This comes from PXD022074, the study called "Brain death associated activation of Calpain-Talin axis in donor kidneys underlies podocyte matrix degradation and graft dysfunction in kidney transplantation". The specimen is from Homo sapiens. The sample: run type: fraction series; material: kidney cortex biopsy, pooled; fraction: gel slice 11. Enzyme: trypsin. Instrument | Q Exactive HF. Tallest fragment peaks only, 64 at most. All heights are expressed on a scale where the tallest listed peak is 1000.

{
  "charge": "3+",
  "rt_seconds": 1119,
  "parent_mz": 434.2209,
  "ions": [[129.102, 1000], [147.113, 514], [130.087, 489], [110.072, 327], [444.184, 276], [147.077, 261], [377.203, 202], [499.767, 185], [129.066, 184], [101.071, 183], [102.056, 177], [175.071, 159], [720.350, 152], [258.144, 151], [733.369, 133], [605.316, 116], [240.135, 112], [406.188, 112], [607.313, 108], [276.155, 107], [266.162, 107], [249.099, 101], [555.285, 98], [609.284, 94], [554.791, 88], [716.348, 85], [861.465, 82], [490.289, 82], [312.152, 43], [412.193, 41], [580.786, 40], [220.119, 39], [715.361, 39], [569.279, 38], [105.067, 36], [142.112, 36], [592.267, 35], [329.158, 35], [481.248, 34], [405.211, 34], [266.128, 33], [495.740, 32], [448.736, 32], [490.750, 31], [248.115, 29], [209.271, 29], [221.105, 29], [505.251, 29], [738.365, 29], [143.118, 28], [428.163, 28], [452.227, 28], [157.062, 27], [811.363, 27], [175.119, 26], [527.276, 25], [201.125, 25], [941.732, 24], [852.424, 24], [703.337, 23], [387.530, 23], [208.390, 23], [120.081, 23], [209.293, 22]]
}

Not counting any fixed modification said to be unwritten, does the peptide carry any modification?
No modification to report.

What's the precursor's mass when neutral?
Take the m/z, subtract 1.00728, multiply what remains by 3, and you get 1299.641 Da.

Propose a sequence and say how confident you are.
SSQHKQDLTEK, secure, 99%

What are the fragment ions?
101.071 (imm. Q); 102.056 (imm. E); 110.072 (imm. H); 129.102 (y1-H2O); 130.087 (y1-NH3); 147.077 (a2); 147.113 (y1); 157.062 (b2-H2O); 175.071 (b2); 258.144 (y2-H2O); 266.162 (int. HK); 276.155 (y2); 377.203 (y3); 405.211 (y10+++); 406.188 (b7++); 481.248 (int. SQHK); 490.289 (y4); 499.767 (y8++); 554.791 (y9-H2O++); 555.285 (y9-NH3++); 605.316 (y5); 607.313 (y10++); 715.361 (y6-H2O); 716.348 (y6-NH3); 733.369 (y6); 811.363 (b7); 861.465 (y7)